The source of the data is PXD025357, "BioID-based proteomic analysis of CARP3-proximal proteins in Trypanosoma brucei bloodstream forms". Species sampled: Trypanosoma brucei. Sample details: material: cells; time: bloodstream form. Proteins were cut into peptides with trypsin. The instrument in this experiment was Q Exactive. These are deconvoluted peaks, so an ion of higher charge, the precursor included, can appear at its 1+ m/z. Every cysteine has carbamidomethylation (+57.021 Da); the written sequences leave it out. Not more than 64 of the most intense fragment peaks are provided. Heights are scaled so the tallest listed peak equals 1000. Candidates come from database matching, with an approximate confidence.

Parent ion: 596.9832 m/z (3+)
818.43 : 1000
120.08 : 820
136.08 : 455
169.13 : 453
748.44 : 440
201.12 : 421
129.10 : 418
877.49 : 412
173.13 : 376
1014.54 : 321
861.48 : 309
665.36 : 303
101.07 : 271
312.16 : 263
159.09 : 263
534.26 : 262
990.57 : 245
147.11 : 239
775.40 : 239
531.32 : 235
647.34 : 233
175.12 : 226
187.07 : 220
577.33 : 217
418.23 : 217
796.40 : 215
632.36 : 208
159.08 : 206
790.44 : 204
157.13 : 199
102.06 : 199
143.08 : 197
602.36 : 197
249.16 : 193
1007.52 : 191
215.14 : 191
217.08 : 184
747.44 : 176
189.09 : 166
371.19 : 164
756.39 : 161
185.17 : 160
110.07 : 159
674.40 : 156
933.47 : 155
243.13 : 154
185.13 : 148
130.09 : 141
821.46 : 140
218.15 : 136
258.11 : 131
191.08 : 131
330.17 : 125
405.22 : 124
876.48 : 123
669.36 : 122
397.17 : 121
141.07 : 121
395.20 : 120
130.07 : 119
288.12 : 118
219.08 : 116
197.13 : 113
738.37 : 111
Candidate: YLQELQPVSEAIAEAK (prob. 0.99)
Formula: C80H129N19O27 | Error: -1.5 ppm | Matched intensity: 38% | Cleavages seen: 10 of 15 | Species: Trypanosoma brucei | Precursor neutral mass: 1787.928 Da | Residues whose order the peaks leave open: Y1-Q3, P7-V8, S9-E10, A13-E14
Peak labels:
101.07 → Imm-Q
102.06 → Imm-E
129.10 → y1-H2O
130.09 → y1-NH3
136.08 → Imm-Y
147.11 → y1
201.12 → y2-NH3
218.15 → y2
249.16 → a2
288.12 → int(SEA)
330.17 → y3-NH3
371.19 → int(LQE)
405.22 → b3
418.23 → y4
531.32 → y5
534.26 → b4
602.36 → y6
647.34 → b5
775.40 → b6
818.43 → y8
1014.54 → y10